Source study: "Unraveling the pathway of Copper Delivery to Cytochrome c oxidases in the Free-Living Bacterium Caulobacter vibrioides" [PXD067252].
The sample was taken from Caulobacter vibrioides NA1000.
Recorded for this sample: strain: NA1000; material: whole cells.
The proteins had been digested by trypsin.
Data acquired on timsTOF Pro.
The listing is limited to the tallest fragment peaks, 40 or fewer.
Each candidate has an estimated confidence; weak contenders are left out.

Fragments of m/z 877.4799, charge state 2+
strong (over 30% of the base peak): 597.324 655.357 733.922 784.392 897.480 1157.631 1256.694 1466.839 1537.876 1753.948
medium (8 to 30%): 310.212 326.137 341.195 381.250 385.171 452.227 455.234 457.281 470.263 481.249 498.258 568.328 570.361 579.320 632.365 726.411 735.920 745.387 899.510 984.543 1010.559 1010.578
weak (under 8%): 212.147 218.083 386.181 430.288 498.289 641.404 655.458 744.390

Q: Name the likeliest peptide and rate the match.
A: SEAPLVFILESLNHGK (99%)

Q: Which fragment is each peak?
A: 1466.839 y13, 1157.631 y10, 1537.876 y14, 897.480 y8, 1753.948 prec, 733.922 y13^2+, 655.357 y6, 597.324 b6, 1256.694 y11, 784.392 y7, 381.250 internal-APLV, 455.234 y4, 310.212 internal-PLV, 579.320 y10^2+, 457.281 internal-PLVF, 498.258 b5, 568.328 y5, 1010.559 y9, 470.263 a5, 385.171 b4, 341.195 y3, 452.227 internal-SLNH, 744.390 b7

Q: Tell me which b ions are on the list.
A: b4, b5, b6 and b7.